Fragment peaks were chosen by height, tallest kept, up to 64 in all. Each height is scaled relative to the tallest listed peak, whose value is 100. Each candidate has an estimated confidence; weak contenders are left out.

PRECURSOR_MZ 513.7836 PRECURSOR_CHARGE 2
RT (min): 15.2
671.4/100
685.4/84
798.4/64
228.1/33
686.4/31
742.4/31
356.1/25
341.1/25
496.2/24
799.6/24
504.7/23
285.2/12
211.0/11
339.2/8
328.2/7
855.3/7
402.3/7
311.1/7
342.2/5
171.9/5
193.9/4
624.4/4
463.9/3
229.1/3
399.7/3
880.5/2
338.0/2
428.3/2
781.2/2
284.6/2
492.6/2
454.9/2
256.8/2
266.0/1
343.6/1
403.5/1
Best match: GNIAPDGGVVK
Confidence: toss-up
Lower-ranked matches: GNLAPDGGVVK - toss-up
The sequence fits with Ile and with Leu.
Fragment matches for the leading candidate: 671.4: y7; 228.1: y2-H2O; 742.4: y8; 356.1: b4; 504.7: precursor-H2O^2; 285.2: b3; 339.2: b4-NH3; 855.3: y9; 402.3: y4; 171.9: b2; 880.5: b10; 338.0: b4-H2O; 428.3: y9^2; 781.2: b9; 403.5: y4 13C

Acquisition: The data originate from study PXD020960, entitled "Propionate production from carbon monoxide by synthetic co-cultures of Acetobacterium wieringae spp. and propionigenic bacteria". The study's record names Acetobacterium wieringae and Anaerotignum neopropionicum DSM 3847. Protease: trypsin. MS/MS on LTQ Orbitrap, fragmentation by CID. Fragment tolerance: 0.5 m/z.